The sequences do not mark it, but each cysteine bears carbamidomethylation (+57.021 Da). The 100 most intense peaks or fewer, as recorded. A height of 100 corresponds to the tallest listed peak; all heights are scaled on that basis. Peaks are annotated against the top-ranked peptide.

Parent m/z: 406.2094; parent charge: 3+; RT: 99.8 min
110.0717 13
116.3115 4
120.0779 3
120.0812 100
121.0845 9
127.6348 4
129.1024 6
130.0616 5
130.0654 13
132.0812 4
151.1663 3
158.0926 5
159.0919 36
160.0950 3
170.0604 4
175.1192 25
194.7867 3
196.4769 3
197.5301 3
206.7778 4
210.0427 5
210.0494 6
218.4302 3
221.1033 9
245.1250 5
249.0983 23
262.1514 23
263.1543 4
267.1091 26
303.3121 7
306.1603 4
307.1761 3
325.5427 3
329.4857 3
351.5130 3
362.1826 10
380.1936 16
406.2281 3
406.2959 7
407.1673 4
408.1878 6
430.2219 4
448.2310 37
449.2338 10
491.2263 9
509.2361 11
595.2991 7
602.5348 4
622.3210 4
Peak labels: 175.12 [y1], 262.15 [y2], 448.23 [y3], 595.30 [y4], 267.11 [b2], 380.19 [b3], 509.24 [b4], 622.32 [b5], 158.09 [y1-17], 245.13 [y2-17], 430.22 [y3-18], 249.10 [b2-18], 362.18 [b3-18], 491.23 [b4-18], 110.07 [Imm-H], 120.08 [Imm-F], 159.09 [Imm-W], 121.08 [Imm-F 13C], 160.10 [Imm-W 13C], 263.15 [y2 13C], 449.23 [y3 13C]
Assignment: EHLELFWSR
ID confidence: almost certain, 99%
Mods: none
Molecular formula: C57H81N15O15
Mass error: +2.2 ppm
Cleavages seen: 7 of 8
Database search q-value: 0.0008
Neutral mass: 1215.606 Da

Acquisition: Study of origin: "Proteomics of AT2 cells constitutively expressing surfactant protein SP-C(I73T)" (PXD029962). The sample was taken from Mus musculus. Proteolysis was carried out with trypsin. Acquisition: HCD on Q Exactive HF.